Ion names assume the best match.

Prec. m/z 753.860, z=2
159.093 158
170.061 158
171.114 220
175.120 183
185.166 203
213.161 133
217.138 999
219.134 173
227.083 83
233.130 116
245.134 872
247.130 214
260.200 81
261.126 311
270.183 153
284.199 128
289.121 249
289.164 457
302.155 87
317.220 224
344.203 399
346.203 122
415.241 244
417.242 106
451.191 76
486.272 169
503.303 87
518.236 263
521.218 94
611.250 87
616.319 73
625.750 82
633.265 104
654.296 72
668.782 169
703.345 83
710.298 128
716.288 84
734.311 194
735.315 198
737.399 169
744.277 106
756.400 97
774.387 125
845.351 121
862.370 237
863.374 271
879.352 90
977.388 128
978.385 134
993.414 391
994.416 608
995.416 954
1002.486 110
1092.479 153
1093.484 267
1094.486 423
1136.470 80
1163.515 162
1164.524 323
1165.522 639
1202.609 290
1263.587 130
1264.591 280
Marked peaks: y1 at 175.120, a2 at 217.138, b2 at 245.134, int(VAV) at 270.183, int(LVA) at 284.199, y2 at 289.164, int(AVM) at 302.155, b3 at 344.203, b4 at 415.241, y4 at 518.236, y5 at 633.265, y6 at 734.311, y7-NH3 at 845.351, y7 at 862.370, y8 at 993.414, y9 at 1092.479, y10 at 1163.515
Likeliest peptide: MLVAVMQTDNDNR - high, 99%
Formula: C60H103N19O22S2; Theoretical neutral mass: 1505.6966 Da; Backbone bonds with an ion: 10 of 12; Observed mass: 1505.705 Da

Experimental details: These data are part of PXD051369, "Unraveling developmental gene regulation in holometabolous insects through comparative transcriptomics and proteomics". Biological source: Bombyx mori. Recorded for this sample: material: whole animal; time: egg, freshly laid (white); stage: egg. Digested with trypsin. Fragmentation was carried out by HCD, with Orbitrap Exploris 480 as the instrument.